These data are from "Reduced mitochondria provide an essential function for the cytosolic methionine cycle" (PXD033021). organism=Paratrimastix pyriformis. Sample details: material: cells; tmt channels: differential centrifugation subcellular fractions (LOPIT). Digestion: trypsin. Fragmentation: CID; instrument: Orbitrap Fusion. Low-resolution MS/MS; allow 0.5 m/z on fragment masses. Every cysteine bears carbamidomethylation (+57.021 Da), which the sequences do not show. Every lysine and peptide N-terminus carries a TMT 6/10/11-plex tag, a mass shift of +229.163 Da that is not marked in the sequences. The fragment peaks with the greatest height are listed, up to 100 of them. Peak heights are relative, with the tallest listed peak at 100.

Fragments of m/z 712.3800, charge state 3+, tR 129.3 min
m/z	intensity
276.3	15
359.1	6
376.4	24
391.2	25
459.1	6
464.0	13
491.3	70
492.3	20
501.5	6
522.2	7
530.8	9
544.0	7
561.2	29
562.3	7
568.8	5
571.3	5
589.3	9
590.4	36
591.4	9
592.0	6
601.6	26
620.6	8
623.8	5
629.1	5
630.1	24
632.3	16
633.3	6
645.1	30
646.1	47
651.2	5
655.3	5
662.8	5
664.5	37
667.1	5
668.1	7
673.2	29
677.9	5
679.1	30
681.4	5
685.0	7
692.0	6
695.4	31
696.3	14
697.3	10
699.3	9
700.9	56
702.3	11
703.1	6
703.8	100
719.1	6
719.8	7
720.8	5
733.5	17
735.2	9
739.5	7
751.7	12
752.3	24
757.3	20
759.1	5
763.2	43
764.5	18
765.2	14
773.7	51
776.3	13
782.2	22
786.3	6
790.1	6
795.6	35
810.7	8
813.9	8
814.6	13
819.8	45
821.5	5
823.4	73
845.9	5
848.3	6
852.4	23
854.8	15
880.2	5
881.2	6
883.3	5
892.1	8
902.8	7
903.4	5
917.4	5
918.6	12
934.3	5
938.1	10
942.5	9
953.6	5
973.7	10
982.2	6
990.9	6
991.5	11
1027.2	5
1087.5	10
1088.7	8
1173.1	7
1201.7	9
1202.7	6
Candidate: LLDWCGLNSGAEVDK (0.90)
Precursor mass error: +2.2 ppm | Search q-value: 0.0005 | Taxon: Paratrimastix pyriformis | Measured neutral mass: 2134.118 Da
Fragment matches:
y1: 376.4
y2: 491.3
y2 iso1: 492.3
b3: 571.3
y3: 590.4
y3 iso1: 591.4
b9++: 645.1
b10-H2O++: 664.5
y4-NH3: 702.3
b4-H2O: 739.5
b4: 757.3
b12-H2O++: 764.5
b12++: 773.7
b13++: 823.4
b7: 1087.5
b8: 1201.7
b8 iso1: 1202.7